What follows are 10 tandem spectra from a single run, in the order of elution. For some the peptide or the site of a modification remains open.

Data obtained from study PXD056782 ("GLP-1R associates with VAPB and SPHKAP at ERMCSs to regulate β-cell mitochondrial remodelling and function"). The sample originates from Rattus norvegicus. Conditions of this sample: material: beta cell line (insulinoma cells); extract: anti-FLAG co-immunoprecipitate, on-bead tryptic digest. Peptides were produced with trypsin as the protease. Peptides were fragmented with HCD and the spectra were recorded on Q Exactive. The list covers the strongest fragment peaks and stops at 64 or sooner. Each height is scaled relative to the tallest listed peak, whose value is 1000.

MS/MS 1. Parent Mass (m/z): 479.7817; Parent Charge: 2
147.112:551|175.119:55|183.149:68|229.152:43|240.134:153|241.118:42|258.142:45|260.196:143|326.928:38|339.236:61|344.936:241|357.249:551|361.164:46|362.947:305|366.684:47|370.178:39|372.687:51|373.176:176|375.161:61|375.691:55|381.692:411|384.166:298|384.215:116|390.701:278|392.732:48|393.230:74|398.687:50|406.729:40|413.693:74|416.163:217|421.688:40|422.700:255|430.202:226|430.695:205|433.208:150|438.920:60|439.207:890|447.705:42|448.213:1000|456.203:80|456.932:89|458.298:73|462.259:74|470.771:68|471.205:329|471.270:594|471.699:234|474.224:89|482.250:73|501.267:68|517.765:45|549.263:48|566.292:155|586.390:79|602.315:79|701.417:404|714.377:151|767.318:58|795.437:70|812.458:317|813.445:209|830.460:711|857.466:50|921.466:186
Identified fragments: y1 at 147.11 | b2-H2O at 240.13 | b2-NH3 at 241.12 | b2 at 258.14 | y2 at 260.20 | y3-H2O at 339.24 | y3 at 357.25 | b3 at 373.18 | b7++ at 406.73 | y4 at 458.30 | precursor-H2O++ at 470.77 | precursor-NH3++ at 471.27 | b4 at 501.27 | y5 at 586.39 | b5 at 602.32 | y6 at 701.42 | b7 at 812.46 | y7-NH3 at 813.45 | y7 at 830.46
Suggested sequence: KEDKTPLK
Match probability: 99%

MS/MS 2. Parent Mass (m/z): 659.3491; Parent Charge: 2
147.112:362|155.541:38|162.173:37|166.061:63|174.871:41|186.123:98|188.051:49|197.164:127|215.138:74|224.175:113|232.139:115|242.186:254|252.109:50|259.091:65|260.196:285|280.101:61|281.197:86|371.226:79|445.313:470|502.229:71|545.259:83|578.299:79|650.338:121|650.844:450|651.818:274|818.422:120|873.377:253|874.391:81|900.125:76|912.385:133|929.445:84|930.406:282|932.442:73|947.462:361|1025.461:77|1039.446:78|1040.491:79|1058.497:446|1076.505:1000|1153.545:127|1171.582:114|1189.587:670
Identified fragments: y1 at 147.11 | GK internal at 186.12 | b2-H2O at 224.18 | b2 at 242.19 | EE internal at 259.09 | y2 at 260.20 | b3 at 371.23 | y4 at 445.31 | precursor-H2O++ at 650.34 | y7 at 818.42 | b7 at 873.38 | b8-H2O at 912.39 | y8-H2O at 929.45 | b8 at 930.41 | y8 at 947.46 | b9-H2O at 1040.49 | b9 at 1058.50 | y9 at 1076.51 | b10 at 1171.58 | y10 at 1189.59
Suggested sequence: KLEEEEDGKLK
Match probability: 99%

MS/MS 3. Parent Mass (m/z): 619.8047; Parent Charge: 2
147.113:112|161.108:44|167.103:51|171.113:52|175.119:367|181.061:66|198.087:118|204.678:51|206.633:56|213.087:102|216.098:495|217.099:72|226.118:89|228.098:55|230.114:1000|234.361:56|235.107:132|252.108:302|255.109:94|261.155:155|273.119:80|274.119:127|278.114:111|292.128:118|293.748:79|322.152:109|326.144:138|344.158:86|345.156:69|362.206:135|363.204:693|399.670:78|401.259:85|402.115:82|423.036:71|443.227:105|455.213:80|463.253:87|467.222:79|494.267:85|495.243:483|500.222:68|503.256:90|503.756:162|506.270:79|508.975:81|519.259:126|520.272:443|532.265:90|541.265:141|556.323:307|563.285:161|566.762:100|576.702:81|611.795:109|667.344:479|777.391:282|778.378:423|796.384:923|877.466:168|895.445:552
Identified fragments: y1 at 147.11 | b3-H2O at 198.09 | b3 at 216.10 | b3 iso1 at 217.10 | GSQ-H2O internal at 255.11 | y2 at 261.16 | GSQ internal at 273.12 | b4-H2O at 326.14 | b4 at 344.16 | y3 at 362.21 | b5 at 443.23 | y4 at 463.25 | y5 at 520.27 | y6 at 667.34 | y7-H2O at 778.38 | y7 at 796.38
Suggested sequence: AGSQVEFGTTNK
Match probability: 99%

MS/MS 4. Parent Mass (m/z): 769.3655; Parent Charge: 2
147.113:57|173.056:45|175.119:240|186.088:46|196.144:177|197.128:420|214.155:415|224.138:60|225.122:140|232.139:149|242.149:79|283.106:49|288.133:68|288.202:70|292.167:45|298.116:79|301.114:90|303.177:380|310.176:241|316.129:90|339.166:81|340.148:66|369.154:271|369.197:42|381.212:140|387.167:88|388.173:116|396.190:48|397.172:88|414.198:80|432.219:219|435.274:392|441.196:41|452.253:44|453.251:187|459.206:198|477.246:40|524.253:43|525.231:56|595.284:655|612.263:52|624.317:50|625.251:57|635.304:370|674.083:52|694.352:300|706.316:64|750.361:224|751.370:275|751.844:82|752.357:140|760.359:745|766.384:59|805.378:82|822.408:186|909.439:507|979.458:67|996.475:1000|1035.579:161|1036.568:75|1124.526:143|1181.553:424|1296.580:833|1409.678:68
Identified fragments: DG internal at 173.06 | y1 at 175.12 | GQ internal at 186.09 | a2 at 214.16 | b2-H2O at 224.14 | b2-NH3 at 225.12 | y2 at 232.14 | b2 at 242.15 | DGQ internal at 301.11 | y3 at 303.18 | b3-H2O at 339.17 | b3-NH3 at 340.15 | b4-H2O at 396.19 | b4-NH3 at 397.17 | b4 at 414.20 | y4 at 432.22 | b5-NH3 at 525.23 | y5 at 595.28 | b6-NH3 at 612.26 | y6 at 694.35 | precursor-H2O++ at 760.36 | y7-NH3 at 805.38 | y7 at 822.41 | y8 at 909.44 | y9 at 996.48 | y10 at 1124.53 | y11 at 1181.55 | y12 at 1296.58
Suggested sequence: QLDGQSSQVYEAGR
Match probability: 99%

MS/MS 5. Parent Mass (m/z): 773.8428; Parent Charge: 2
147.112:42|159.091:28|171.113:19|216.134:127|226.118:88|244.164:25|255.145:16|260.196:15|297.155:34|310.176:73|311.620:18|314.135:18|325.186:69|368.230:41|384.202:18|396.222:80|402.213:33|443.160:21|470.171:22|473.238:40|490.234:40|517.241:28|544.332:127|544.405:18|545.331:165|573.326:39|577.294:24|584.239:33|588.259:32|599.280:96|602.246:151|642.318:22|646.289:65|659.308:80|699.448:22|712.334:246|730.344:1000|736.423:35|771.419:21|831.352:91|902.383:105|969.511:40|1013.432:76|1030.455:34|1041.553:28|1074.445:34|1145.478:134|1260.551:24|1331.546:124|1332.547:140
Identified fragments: y1 at 147.11 | Imm-W at 159.09 | b2 at 216.13 | y2 at 310.18 | b3-H2O at 384.20 | b3 at 402.21 | y3 at 473.24 | b4 at 517.24 | y4 at 588.26 | y5 at 659.31 | y7 at 831.35 | y8 at 902.38 | y9-NH3 at 1013.43 | y9 at 1030.46 | b10 at 1074.45 | y10 at 1145.48 | y11 at 1331.55 | y11 iso1 at 1332.55
Suggested sequence: SKWDQAGDADYYK
Match probability: 99%

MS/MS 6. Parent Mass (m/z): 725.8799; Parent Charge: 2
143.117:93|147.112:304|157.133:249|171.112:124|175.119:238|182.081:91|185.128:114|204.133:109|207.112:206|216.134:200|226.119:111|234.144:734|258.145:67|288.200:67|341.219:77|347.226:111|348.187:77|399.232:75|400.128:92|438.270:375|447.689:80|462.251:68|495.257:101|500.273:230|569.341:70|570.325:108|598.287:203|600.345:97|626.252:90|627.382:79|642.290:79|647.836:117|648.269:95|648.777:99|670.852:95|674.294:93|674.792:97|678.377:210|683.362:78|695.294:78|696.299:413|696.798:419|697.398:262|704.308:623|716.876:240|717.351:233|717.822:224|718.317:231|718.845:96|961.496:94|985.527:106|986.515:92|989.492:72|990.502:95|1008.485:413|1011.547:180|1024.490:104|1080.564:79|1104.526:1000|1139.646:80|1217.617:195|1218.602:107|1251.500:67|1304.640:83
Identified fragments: y1 at 147.11 | y2-H2O at 216.13 | y2 at 234.14 | y3 at 347.23 | b3 at 399.23 | y4 at 462.25 | b8++ at 495.26 | b5 at 569.34 | y11++ at 647.84 | b6 at 697.40 | precursor-H2O++ at 716.88 | b8 at 989.49 | b9 at 1104.53 | b10 at 1217.62 | b11 at 1304.64
Suggested sequence: RLEGIQYEDISK
Match probability: 99%

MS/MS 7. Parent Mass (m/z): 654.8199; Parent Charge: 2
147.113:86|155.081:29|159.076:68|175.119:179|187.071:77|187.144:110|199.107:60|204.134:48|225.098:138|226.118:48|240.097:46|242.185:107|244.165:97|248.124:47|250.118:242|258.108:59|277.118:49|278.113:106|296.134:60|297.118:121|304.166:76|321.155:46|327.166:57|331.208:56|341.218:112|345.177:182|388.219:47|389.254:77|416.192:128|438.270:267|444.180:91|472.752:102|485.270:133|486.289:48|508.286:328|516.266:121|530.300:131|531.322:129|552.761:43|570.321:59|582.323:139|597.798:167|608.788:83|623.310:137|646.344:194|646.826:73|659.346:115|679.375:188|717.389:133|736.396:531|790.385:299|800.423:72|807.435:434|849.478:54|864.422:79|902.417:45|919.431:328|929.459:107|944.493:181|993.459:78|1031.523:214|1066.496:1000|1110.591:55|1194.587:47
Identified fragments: y1 at 175.12 | a2 at 250.12 | b2 at 278.11 | SHA internal at 296.13 | y2-NH3 at 321.16 | y8++ at 472.75 | y4 at 508.29 | y9++ at 516.27 | y10++ at 597.80 | y5 at 623.31 | y6 at 736.40 | y7 at 807.44 | y8 at 944.49 | y9 at 1031.52 | y10 at 1194.59
Suggested sequence: NYSHALDGLYR
Match probability: 99%

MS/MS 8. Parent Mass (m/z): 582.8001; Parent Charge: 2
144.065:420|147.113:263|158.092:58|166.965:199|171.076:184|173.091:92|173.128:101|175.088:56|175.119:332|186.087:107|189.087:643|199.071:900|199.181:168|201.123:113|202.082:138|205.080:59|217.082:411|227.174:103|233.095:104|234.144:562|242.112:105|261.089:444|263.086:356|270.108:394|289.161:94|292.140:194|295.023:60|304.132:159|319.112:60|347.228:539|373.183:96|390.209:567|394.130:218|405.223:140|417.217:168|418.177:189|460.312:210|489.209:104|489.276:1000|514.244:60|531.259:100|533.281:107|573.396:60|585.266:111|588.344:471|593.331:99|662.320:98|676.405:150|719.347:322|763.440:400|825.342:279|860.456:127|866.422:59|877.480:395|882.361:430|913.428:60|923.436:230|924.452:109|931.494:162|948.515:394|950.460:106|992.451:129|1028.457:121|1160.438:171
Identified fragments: y1 at 147.11 | a2 at 189.09 | b2-H2O at 199.07 | b2 at 217.08 | y2 at 234.14 | b3-H2O at 270.11 | SCL internal at 304.13 | y3 at 347.23 | SCLI internal at 417.22 | NSCL internal at 418.18 | y4 at 460.31 | y5 at 573.40 | y6 at 676.41 | y7 at 763.44 | y8-NH3 at 860.46 | y8 at 877.48 | y9-NH3 at 931.49 | y9 at 948.52
Suggested sequence: DTANSCLIISK
Match probability: 99%

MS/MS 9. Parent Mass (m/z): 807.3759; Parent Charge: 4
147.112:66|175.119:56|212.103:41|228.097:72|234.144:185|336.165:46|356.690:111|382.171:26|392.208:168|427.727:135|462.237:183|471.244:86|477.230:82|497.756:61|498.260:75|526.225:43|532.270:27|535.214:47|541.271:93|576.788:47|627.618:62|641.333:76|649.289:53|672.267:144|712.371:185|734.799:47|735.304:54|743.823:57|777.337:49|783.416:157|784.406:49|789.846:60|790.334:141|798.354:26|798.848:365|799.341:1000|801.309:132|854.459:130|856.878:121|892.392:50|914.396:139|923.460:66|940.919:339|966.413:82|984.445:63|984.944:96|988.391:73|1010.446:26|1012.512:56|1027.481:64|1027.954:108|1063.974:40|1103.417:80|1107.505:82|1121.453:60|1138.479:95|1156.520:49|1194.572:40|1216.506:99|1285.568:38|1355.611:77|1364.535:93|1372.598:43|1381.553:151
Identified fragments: y1 at 175.12 | b8++ at 356.69 | b9++ at 392.21 | b10++ at 427.73 | b11-H2O++ at 462.24 | b11++ at 471.24 | b12-H2O++ at 497.76 | b12-H2O++ iso1 at 498.26 | b13-H2O++ at 541.27 | b14-H2O++ at 576.79 | b7 at 641.33 | b8 at 712.37 | b9 at 783.42 | b10 at 854.46 | b11-H2O at 923.46 | b12 at 1012.51 | y30++ at 1372.60
Suggested sequence: RPAASSAAAASASASSPAGGGGEAQELLEHCGVCR
Match probability: 60%

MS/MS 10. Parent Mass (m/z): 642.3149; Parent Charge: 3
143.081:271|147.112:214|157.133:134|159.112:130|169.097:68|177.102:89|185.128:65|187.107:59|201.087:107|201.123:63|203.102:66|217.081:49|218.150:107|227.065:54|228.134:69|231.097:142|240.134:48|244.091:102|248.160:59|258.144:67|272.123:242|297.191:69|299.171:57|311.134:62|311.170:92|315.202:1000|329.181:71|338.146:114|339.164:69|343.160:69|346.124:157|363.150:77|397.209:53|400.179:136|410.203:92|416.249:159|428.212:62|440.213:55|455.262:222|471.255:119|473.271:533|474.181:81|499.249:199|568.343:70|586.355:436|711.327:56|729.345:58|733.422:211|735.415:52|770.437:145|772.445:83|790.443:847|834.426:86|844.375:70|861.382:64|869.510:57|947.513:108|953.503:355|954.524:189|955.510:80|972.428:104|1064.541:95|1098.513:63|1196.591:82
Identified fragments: b2 at 143.08 | y1 at 147.11 | PA internal at 169.10 | AE internal at 201.09 | y2-NH3 at 201.12 | TE-CO internal at 203.10 | y2 at 218.15 | y5-H2O++ at 228.13 | TE internal at 231.10 | GVT-H2O internal at 240.13 | DQ internal at 244.09 | GVT internal at 258.14 | b3 at 272.12 | y3-H2O at 297.19 | y3 at 315.20 | AGVT internal at 329.18 | b4 at 343.16 | TED internal at 346.12 | b5 at 400.18 | y4 at 416.25 | y5-H2O at 455.26 | a6 at 471.26 | y5 at 473.27 | TEDQ internal at 474.18 | b6 at 499.25 | y6-H2O at 568.34 | y6 at 586.36 | b8-H2O at 711.33 | b8 at 729.35 | y7 at 733.42 | y8 at 790.44 | y9 at 953.50 | b10 at 972.43 | y10-NH3 at 1064.54 | y11 at 1196.59
Suggested sequence: AAEAGVTEDQYGFLGTPAK
Match probability: 99%